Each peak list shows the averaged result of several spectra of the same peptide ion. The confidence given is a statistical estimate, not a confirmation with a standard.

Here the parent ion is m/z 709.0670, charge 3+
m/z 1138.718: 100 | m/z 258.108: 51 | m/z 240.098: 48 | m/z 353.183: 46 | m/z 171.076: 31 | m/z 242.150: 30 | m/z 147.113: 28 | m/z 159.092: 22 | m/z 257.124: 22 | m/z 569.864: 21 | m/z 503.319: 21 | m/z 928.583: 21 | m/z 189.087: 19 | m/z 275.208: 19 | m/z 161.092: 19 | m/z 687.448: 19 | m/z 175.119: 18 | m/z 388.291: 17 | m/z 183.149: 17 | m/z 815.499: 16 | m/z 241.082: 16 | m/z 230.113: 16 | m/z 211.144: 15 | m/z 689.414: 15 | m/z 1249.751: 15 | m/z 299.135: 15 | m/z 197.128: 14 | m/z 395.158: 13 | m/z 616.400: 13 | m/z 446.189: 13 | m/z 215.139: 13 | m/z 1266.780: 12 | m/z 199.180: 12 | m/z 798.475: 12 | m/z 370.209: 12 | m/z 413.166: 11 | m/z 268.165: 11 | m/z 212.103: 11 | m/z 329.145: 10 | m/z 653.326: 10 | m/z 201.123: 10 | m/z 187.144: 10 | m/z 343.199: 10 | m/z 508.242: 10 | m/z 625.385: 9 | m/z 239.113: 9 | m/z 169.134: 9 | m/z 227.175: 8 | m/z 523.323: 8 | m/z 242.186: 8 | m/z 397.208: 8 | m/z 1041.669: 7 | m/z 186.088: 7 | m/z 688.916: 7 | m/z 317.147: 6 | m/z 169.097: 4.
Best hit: STQEATLQQPLLQAIDLKK
ID confidence: 0.99
Calculated mass: 2124.1790 Da; Matched intensity: 77%; Protein: Dipeptide transport ATP-binding protein DppF (dppF, P37313); Residues: 2-20; Residues the ladder does not order: S1-T2, A5-Q8, Q13-A14
Assigned peaks: 147.113 (y1) | 275.208 (y2) | 388.291 (y3) | 503.319 (y4) | 616.400 (y5) | 815.499 (y7) | 928.583 (y8) | 1041.669 (y9) | 1138.718 (y10) | 569.864 (y10^2+) | 1266.780 (y11) | 189.087 (b2) | 317.147 (b3) | 446.189 (b4) | 798.475 (y7-17) | 1249.751 (y11-17) | 625.385 (y11-17^2+) | 688.916 (y12-18^2+) | 689.414 (y12-17^2+) | 171.076 (b2-18) | 299.135 (b3-18) | 161.092 (a2) | 183.149 (internal PL-28) | 187.144 (internal TL-28) | 197.128 (internal TL-18) | 199.180 (internal LL-28) | 211.144 (internal PL) | 212.103 (internal TQ-18) | 215.139 (internal TL) | 227.175 (internal LL) | 230.113 (internal TQ) | 240.098 (internal QE-18) | 242.150 (internal LQ) | 242.186 (internal LK) | 257.124 (internal QQ) | 258.108 (internal QE) | 329.145 (internal QEA) | 343.199 (internal TLQ) | 370.209 (internal LQQ) | 523.323 (internal PLLQA)

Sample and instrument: The sample is from Escherichia coli. Precursor fragmentation: HCD.